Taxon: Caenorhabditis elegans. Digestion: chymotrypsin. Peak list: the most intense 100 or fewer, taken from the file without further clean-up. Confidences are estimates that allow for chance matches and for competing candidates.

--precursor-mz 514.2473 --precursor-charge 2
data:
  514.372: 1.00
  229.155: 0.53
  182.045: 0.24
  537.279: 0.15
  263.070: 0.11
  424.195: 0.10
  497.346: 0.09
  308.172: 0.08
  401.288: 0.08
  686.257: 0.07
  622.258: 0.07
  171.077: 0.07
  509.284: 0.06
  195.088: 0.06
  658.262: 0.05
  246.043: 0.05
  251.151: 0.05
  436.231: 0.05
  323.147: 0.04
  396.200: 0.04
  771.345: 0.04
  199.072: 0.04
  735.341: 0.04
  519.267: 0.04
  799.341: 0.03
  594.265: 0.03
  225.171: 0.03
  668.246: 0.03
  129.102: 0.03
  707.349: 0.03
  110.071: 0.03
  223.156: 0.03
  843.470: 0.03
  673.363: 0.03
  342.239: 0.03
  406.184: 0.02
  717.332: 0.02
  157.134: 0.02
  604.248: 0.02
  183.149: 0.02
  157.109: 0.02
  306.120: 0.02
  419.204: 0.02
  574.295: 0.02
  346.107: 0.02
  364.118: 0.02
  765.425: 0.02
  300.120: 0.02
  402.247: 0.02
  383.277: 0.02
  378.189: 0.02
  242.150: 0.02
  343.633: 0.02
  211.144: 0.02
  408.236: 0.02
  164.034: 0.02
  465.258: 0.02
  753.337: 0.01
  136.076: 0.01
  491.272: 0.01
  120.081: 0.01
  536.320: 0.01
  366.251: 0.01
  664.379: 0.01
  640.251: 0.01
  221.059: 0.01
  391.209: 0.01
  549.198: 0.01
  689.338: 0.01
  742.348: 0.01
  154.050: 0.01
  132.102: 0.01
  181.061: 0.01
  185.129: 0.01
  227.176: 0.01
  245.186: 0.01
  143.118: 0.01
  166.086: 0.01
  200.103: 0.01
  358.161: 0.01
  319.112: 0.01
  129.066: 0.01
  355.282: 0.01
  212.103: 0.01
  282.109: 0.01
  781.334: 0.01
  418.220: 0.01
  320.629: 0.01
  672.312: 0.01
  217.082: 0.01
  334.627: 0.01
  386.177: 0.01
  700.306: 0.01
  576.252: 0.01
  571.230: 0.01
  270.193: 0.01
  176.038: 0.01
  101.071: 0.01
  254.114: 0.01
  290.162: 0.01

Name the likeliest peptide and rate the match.
DM(+15.99)TQGHLPL (high, 99%)

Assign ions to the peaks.
y1: 132.102
y2: 229.155
y3: 342.239
y5: 536.320
y6: 664.379
y7: 765.425
b2: 263.070
b3: 364.118
b5: 549.198
b6: 686.257
b6^2: 343.633
b7: 799.341
y2-H2O: 211.144
b2-CH4SO: 199.072
b3-CH4SO: 300.120
b3-H2O: 346.107
b6-CH4SO: 622.258
b6-H2O: 668.246
b6-H2O^2: 334.627
b7-CH4SO: 735.341
b7-H2O: 781.334
a6: 658.262
a7: 771.345
int. GHL: 308.172
int. QGH: 323.147
int. TQGH: 424.195
int. QGHL: 436.231
immonium Q: 101.071
immonium H: 110.071

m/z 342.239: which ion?
m/z 342.239, ion y3, the last 3 residues (LPL), charge 1+.

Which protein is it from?
Spermatocyte protein spe-11 (spe-11, P54217), residues 87 to 95.

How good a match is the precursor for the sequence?
Referenced to the computed m/z of 514.2475, the error is -0.4 ppm.